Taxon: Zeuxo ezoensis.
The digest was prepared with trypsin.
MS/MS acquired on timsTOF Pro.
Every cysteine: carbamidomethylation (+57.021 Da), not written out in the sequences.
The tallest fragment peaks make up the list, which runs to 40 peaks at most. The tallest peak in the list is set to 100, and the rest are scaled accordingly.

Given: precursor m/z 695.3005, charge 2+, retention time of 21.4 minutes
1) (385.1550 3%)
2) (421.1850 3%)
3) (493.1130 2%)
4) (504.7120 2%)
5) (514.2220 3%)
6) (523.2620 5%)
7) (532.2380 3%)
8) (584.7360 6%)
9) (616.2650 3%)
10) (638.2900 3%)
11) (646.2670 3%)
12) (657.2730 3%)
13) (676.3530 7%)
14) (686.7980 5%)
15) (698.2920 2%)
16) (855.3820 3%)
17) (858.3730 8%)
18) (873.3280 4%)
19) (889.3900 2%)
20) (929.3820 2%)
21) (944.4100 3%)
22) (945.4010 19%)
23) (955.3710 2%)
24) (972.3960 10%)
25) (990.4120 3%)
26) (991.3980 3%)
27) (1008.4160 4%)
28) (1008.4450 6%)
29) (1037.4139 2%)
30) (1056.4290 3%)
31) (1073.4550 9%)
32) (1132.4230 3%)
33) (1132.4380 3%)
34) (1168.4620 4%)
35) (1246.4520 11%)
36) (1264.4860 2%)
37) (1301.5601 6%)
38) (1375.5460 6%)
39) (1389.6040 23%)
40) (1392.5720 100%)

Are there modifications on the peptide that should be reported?
Negative.

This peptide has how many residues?
13 amino acid residues.

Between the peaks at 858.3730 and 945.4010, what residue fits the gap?
Between the peaks lies a gap of 87.0280, matching serine (S), for which the residue mass is 87.0320.

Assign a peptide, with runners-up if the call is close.
TGSAQSYGDFNSR (confidence 99%)

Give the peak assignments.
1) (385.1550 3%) [?]
2) (421.1850 3%) [y7-NH3²⁺]
3) (493.1130 2%) [?]
4) (504.7120 2%) [?]
5) (514.2220 3%) [b6-H2O]
6) (523.2620 5%) [y4]
7) (532.2380 3%) [b6]
8) (584.7360 6%) [?]
9) (616.2650 3%) [y11²⁺]
10) (638.2900 3%) [y5]
11) (646.2670 3%) [?]
12) (657.2730 3%) [?]
13) (676.3530 7%) [?]
14) (686.7980 5%) [parent-NH3²⁺]
15) (698.2920 2%) [?]
16) (855.3820 3%) [?]
17) (858.3730 8%) [y7]
18) (873.3280 4%) [?]
19) (889.3900 2%) [?]
20) (929.3820 2%) [?]
21) (944.4100 3%) [?]
22) (945.4010 19%) [y8]
23) (955.3710 2%) [?]
24) (972.3960 10%) [?]
25) (990.4120 3%) [?]
26) (991.3980 3%) [?]
27) (1008.4160 4%) [?]
28) (1008.4450 6%) [?]
29) (1037.4139 2%) [?]
30) (1056.4290 3%) [y9-NH3]
31) (1073.4550 9%) [y9]
32) (1132.4230 3%) [?]
33) (1132.4380 3%) [?]
34) (1168.4620 4%) [?]
35) (1246.4520 11%) [?]
36) (1264.4860 2%) [?]
37) (1301.5601 6%) [?]
38) (1375.5460 6%) [?]
39) (1389.6040 23%) [parent]
40) (1392.5720 100%) [?]

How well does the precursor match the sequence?
Compared with the calculated m/z (695.3051), the error amounts to -6.6 ppm.